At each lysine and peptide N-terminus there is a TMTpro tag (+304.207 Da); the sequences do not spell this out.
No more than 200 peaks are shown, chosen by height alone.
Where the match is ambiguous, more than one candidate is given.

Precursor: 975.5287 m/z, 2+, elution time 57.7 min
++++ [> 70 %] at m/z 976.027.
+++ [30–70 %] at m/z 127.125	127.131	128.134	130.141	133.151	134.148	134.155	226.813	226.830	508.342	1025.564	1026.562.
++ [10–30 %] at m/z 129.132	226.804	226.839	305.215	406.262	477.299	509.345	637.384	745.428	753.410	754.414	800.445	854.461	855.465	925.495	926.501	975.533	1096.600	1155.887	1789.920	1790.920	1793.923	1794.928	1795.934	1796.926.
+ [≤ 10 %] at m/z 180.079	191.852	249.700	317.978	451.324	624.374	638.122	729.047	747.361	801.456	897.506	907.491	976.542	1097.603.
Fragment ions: 451.324 = y1; 508.342 = y2; 637.384 = y3; 800.445 = y4; 1025.564 = y6; 1096.600 = y7; 406.262 = b1; 477.299 = b2; 624.374 = b3; 753.410 = b4; 854.461 = b5; 925.495 = b6; 907.491 = b6-18; 897.506 = a6; 975.533 = p^2; 305.215 = whole tag; 127.125 = reporter; 127.131 = reporter; 128.134 = reporter; 129.132 = reporter; 130.141 = reporter; 133.151 = reporter; 134.148 = reporter; 134.155 = reporter; 509.345 = y2+i; 754.414 = b4+i; 801.456 = y4+i; 855.465 = b5+i; 926.501 = b6+i; 1026.562 = y6+i; 1097.603 = y7+i
Shortlist: {"TAFETAPQYEGK": 0.99}
Modified residues: only the fixed ones
Elemental formula: C76[13C]14H138N16[15N]4O27
Mass error: +1.9 ppm
Explained intensity: 65%
Bonds covered: 10 of 11
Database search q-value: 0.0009
Precursor neutral mass: 1949.043 Da
Residues whose order the peaks leave open: P7-Q8

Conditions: Proteins were digested with trypsin. Source instrument: Orbitrap Fusion Lumos.